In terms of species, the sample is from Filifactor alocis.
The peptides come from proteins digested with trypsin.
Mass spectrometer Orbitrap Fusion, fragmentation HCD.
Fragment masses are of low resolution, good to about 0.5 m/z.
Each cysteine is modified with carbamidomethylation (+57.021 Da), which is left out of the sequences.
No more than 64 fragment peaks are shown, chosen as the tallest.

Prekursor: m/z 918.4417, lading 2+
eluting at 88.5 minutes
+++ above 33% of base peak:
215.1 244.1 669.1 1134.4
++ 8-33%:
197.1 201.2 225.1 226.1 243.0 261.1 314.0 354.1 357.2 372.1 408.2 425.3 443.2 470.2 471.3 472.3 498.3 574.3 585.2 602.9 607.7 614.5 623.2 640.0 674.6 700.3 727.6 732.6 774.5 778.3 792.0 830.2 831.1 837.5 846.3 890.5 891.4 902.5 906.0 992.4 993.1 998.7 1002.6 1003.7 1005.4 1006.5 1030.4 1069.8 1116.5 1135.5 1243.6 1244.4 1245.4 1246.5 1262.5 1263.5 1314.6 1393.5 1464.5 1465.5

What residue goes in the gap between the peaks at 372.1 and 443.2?
They sit 71.1 apart, and that matches alanine (A) (residue mass 71.0).

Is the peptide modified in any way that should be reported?
No, nothing to report.

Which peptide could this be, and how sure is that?
1) ELEAMQEDGTFDLLPK, confident

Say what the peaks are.
244.1 → y(2)
1134.4 → y(10)
215.1 → a(2)
1262.5 → y(11)
425.3 → b(4)-H2O
443.2 → b(4)
1245.4 → y(11)-NH3
1393.5 → y(12)
1464.5 → y(13)
354.1 → b(3)-H2O
890.5 → y(8)
372.1 → b(3)
1005.4 → y(9)
226.1 → y(2)-H2O
243.0 → b(2)
225.1 → b(2)-H2O
1135.5 → y(10) M+1
357.2 → y(3)
470.2 → y(4)
1116.5 → y(10)-H2O
891.4 → y(8) M+1
585.2 → y(5)
1006.5 → y(9) M+1
1263.5 → y(11) M+1
574.3 → b(5)
1246.5 → y(11)-NH3 M+1
1465.5 → y(13) M+1